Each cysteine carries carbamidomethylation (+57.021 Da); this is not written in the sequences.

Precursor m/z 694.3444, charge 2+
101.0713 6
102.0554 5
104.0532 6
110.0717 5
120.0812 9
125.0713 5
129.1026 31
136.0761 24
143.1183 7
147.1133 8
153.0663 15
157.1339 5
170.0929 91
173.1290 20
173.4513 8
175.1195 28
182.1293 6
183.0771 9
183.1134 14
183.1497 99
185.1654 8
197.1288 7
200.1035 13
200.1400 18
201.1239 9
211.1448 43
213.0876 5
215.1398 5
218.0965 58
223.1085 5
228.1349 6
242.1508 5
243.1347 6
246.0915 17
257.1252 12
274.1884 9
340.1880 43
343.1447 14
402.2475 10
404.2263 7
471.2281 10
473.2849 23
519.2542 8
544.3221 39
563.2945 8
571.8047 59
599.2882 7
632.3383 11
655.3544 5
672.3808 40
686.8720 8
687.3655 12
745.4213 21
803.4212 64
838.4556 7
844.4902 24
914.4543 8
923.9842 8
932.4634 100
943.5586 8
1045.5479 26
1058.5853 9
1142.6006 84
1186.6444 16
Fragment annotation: y8 at 932.4634, int. PI-28 at 183.1497, y10 at 1142.6006, y7 at 803.4212, y10^2 at 571.8047, a2 at 218.0965, int. PI at 211.1448, int. PIE at 340.1880, y6 at 672.3808, y5 at 544.3221, y1 at 175.1195, y9 at 1045.5479, y4 at 473.2849, int. QV-28 at 200.1400, b2 at 246.0915, b3 at 343.1447, y3 at 402.2475, int. MPIE at 471.2281, y2 at 274.1884, y10-17^2 at 563.2945, y8-18 at 914.4543, int. PIEMQ at 599.2882, int. IE at 243.1347, Imm-M at 104.0532, Imm-Q at 101.0713, int. QV at 228.1349, int. IE-28 at 215.1398, y6-17 at 655.3544, Imm-E at 102.0554
Sequence: NMPIEMQAAQVR
Conf.: 99%
Mods: none
Formula: C57H98N18O18S2
Precursor mass error: -0.4 ppm
Intensity explained: 65%
Backbone bonds with an ion: 10 of 11
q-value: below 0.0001
Neutral mass: 1386.674 Da
Stretches of unproven order: N1-M2
Likely also present: AQGADVVIIDTAGR, 2+, precursor 693.37. Ions: b2 at 200.1035, b3 at 257.1252, y4 at 404.2263, y5 at 519.2542, y6 at 632.3383, y7 at 745.4213, y8 at 844.4902, y9 at 943.5586, y10 at 1058.5853, y12 at 1186.6444

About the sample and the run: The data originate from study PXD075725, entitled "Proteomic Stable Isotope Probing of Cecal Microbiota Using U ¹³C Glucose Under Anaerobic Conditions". Recorded for this sample: organism: mouse cecal microbiota; treatment: 100% U-13C glucose labelling; medium: deoxygenated M9 medium with 0.3 g/L sodium thioglycolate; setting: anaerobic incubation. Enzymatic digestion was performed using trypsin. Instrument used: Orbitrap Fusion Lumos. Fragmentation used: HCD.